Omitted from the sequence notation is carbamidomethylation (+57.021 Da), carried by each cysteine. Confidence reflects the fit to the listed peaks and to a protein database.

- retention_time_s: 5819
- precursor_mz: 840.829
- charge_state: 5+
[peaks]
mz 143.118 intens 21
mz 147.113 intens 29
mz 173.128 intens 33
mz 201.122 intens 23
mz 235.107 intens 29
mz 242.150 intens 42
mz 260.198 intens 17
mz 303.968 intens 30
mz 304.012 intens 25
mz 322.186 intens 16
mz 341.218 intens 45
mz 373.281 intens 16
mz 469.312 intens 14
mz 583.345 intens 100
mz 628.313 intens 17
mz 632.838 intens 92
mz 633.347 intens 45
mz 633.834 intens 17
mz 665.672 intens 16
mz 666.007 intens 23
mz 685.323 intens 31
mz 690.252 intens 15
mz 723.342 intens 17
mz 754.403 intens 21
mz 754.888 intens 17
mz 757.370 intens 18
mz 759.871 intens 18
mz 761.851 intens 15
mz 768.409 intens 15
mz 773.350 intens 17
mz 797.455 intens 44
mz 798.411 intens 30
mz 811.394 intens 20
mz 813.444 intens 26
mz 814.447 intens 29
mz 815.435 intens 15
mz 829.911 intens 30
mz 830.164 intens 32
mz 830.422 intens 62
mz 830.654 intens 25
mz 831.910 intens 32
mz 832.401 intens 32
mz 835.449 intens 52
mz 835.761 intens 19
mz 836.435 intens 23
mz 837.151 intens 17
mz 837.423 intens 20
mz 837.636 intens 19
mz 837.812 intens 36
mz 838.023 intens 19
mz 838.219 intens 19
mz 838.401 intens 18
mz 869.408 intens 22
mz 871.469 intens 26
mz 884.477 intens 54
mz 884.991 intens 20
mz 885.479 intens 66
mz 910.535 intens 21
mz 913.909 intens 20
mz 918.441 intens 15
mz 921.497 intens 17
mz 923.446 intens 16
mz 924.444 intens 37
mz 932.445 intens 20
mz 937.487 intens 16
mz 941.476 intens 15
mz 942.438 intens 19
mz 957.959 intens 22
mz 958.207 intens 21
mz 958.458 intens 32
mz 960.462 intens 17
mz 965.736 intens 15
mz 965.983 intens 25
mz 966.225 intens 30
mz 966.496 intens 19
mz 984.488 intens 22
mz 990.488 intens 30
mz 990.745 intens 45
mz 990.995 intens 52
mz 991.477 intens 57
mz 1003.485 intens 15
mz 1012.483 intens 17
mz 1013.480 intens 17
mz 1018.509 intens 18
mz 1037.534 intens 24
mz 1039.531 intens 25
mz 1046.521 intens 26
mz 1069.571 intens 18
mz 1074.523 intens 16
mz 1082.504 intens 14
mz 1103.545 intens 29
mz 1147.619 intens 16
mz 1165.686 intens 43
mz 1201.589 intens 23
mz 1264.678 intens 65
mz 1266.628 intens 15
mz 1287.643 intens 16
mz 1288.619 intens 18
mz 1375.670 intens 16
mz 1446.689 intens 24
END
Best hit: IQVYSRHPPEDGKPNYLNCYVYGFHPPQIEIDLLK
Confidence: 90%
Modifications: only the fixed ones | Elemental formula: C194H287N49O54S | Calculated mass: 4199.0939 Da | Explained intensity: 23% | Bond coverage: 12 of 34 | Order taken from the database: I1-Q2, Y4-H7, P8-Y16, C19-Y20, Y22-H25, P26-D32
Ions assigned:
y10++: 583.35
b7: 884.48
y14++: 835.45
b3: 341.22
y10: 1165.69
b2: 242.15
y1: 147.11
y18++: 1103.55
y17++: 1046.52
y17-H2O++: 1037.53
b17+++ isotope: 666.01
p-NH3^5: 837.42
b20+++: 811.39
y15++: 884.99
b16-H2O++: 932.45
y2: 260.20
b25+++: 1012.48
b17+++: 665.67
y3: 373.28
b16++: 941.48

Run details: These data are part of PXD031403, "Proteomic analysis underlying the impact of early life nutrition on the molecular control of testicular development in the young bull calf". The analysed material came from Bos taurus. Digest: trypsin. MS/MS on Q Exactive, fragmentation by HCD.